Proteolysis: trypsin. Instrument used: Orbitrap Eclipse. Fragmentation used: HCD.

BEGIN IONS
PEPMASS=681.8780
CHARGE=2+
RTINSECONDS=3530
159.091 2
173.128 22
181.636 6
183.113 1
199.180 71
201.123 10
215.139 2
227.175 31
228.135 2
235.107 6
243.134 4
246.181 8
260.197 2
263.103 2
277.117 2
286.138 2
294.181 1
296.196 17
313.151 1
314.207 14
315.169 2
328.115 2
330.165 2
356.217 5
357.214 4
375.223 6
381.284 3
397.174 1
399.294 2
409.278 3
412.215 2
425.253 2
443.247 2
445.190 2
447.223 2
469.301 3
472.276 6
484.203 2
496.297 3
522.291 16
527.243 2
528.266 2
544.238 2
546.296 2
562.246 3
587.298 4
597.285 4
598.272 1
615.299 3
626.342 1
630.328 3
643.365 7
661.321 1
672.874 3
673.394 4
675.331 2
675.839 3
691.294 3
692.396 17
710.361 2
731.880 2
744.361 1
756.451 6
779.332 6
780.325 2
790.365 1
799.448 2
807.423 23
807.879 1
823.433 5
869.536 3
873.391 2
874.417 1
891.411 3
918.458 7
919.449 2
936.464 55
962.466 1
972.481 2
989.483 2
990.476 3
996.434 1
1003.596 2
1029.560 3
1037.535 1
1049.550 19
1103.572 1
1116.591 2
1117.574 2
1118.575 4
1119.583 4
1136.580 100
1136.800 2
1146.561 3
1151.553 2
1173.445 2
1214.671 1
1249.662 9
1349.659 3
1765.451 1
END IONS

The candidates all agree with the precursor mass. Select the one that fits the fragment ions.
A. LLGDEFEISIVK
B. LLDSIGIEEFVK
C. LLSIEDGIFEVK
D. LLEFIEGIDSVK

C, LLSIEDGIFEVK.

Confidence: 0.99
Explained peaks: int(LS-CO) at 173.128, int(LS-H2O) at 183.113, a2 at 199.180, int(LS) at 201.123, int(IE-CO) at 215.139, b2 at 227.175, int(IE) at 243.134, y2 at 246.181, int(FE) at 277.117, int(DGI) at 286.138, b3-H2O at 296.196, b3 at 314.207, int(SIE) at 330.165, y3-H2O at 357.214, y3 at 375.223, b4-H2O at 409.278, int(LSIE) at 443.247, int(SIED) at 445.190, int(GIFE) at 447.223, y4 at 522.291, precursor-H2O^2 at 672.874, y6 at 692.396, y7 at 807.423, y8-H2O at 918.458, y8 at 936.464, y9 at 1049.550, b10 at 1117.574, y10-H2O at 1118.575, y10-H2O isotope at 1119.583, y10 at 1136.580, y11 at 1249.662